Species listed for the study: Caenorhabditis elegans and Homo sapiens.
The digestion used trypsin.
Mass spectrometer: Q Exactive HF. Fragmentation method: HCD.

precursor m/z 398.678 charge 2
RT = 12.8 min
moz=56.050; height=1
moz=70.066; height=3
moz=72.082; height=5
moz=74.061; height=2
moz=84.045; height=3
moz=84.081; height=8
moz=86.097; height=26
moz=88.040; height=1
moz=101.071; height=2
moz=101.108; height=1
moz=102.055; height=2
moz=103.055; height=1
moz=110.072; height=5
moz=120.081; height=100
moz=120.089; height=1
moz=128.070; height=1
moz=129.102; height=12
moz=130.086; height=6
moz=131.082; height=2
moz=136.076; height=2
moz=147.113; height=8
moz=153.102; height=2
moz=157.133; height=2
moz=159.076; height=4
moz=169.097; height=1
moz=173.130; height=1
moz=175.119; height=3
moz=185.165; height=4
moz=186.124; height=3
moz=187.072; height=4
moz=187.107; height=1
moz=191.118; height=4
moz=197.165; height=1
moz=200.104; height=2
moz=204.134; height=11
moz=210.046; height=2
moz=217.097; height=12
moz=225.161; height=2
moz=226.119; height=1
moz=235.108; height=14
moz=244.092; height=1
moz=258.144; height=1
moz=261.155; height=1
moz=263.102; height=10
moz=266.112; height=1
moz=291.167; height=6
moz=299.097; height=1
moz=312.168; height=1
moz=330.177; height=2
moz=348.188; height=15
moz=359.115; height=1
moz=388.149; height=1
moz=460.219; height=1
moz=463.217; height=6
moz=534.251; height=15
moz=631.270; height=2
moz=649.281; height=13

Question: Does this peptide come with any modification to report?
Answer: The answer is no.

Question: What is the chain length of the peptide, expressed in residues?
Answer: A total of 8 residues.

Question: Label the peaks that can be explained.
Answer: {"K-17 immonium": 84.081, "D immonium": 88.040, "K immonium": 101.108, "F immonium": 120.081, "y1-18": 129.102, "y1-17": 130.086, "y1": 147.113, "int(DA-28)": 159.076, "y2-18": 186.124, "int(DA)": 187.072, "y2-17": 187.107, "y2": 204.134, "a2": 235.108, "int(ADG)": 244.092, "b2": 263.102, "y3": 291.167, "y4-18": 330.177, "y4": 348.188, "y5": 463.217, "y6": 534.251, "y7-18": 631.270, "y7": 649.281}

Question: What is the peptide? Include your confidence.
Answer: FDADGSGK
Estimated confidence: confident